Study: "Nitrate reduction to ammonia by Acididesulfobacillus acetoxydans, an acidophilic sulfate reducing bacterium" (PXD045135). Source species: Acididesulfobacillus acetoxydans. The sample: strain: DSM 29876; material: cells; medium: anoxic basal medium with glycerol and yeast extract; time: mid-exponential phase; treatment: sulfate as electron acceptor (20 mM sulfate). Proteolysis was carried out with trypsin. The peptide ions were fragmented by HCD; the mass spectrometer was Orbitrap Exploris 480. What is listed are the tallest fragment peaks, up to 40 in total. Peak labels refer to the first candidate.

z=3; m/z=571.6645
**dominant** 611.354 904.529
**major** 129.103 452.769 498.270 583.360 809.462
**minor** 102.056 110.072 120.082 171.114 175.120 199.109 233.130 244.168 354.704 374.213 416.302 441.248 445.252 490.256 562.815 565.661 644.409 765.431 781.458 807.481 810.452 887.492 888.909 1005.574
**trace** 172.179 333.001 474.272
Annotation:
mz,ion
416.302,y3
644.409,y5
807.481,y6
904.529,y7
452.769,y7^2+
1005.574,y8
441.248,b3
498.270,b4
611.354,b5
354.704,b6^2+
809.462,b7
129.103,y1-H2O
887.492,y7-NH3
445.252,b8-NH3^2+
583.360,a5
781.458,a7
565.661,precursor-H2O^3+
171.114,int(GI)
199.109,int(PT)
102.056,E immonium
Potential peptides:
1. (ac)-RIEGIPTPYLDRLK | 99%
Formula: C78H129N21O22
Theoretical neutral mass: 1711.9621 Da
Precursor error: +5.6 ppm
Backbone bonds with an ion: 8 of 13
Protein: Anti-sigma-28 factor, FlgM (DEACI_2047, A0A8S0X1K0)
Residues: 2-15
Species: Acididesulfobacillus acetoxydans
Order taken from the database: R1-E3, L10-D11, R12-K14